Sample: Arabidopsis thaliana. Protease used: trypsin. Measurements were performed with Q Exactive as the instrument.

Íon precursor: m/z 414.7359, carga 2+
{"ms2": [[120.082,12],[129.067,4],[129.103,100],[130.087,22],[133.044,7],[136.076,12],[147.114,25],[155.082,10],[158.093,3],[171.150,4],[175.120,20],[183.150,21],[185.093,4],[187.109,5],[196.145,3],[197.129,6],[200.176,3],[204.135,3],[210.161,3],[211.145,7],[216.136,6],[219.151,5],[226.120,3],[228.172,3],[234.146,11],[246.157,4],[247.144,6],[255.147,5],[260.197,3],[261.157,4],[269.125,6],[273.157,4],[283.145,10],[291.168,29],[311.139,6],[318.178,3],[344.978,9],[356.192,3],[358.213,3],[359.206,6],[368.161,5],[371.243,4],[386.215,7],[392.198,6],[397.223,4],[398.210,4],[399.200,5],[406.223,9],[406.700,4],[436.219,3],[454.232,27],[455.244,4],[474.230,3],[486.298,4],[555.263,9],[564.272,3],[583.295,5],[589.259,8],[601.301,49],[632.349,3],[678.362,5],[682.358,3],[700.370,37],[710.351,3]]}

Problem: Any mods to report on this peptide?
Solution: No, there is none to report.

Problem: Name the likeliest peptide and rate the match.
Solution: KVFYGSK (confidence 0.99)

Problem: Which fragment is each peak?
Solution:
120.082  imm F
129.103  y_1-H2O
130.087  y_1-NH3
136.076  imm Y
147.114  y_1
200.176  a_2
210.161  b_2-H2O
211.145  b_2-NH3
216.136  y_2-H2O
219.151  internal VF-CO
228.172  b_2
234.146  y_2
247.144  internal VF
273.157  y_3-H2O
283.145  internal FY-CO
291.168  y_3
311.139  internal FY
358.213  b_3-NH3
368.161  internal FYG
406.223  precursor-NH3(2+)
436.219  y_4-H2O
454.232  y_4
583.295  y_5-H2O
601.301  y_5
682.358  b_6
700.370  y_6

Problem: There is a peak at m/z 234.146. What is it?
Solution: You are looking at y_2 at m/z 234.146, which corresponds to the last 2 residues (SK), charge 1+.

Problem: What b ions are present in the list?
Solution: b2 and b6.

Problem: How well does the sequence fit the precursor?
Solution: By calculation the m/z is 414.7343, which means an error of +3.7 ppm.